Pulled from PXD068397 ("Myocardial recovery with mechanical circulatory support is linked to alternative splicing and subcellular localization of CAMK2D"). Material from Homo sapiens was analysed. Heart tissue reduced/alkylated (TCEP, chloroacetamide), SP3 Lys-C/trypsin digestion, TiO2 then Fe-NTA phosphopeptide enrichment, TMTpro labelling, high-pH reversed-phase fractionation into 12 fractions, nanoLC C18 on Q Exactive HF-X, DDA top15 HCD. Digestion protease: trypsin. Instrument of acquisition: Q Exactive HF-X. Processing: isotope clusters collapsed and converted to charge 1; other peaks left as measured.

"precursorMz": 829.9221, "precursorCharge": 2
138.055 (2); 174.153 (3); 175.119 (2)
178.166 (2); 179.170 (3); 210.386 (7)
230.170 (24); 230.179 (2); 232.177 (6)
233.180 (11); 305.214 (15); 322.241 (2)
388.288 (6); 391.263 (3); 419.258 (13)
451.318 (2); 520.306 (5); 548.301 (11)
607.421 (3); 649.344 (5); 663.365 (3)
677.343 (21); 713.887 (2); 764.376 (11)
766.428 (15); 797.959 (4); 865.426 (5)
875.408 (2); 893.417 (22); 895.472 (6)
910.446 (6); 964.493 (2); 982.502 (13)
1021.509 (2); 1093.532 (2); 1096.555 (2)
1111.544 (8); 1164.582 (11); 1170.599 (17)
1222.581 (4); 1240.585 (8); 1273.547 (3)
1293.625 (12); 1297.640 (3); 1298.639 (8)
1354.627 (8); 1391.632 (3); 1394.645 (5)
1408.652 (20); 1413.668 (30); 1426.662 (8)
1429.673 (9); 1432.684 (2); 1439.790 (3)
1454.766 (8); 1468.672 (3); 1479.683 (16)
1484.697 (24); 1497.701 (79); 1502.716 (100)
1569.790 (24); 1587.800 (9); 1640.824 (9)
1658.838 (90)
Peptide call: [TMTpro]-NEESEK[TMTpro]EDA
Confidence: very strong, 99%
Elemental formula: C56[13C]14H113N13[15N]4O28 | Theoretical neutral mass: 1657.8292 Da | Mass error: +0.3 ppm | Matched intensity: 39% | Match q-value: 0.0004 | From protein: Large ribosomal subunit protein uL1m (MRPL1, Q9BYD6) | Residues: 317-325 | Organism: Homo sapiens
Fragment ions:
305.21: intact tag
391.26: a_1
419.26: b_1
520.31: a_2
548.30: b_2
649.34: a_3
663.37: b_6 2+
677.34: b_3
764.38: b_4
766.43: y_4
865.43: a_5
875.41: b_5-H2O
893.42: b_5
895.47: y_5
964.49: y_6-H2O
982.50: y_6
1093.53: y_7-H2O
1111.54: y_7
1222.58: y_8-H2O
1240.59: y_8
1454.77: b_7
1569.79: b_8
1658.84: prec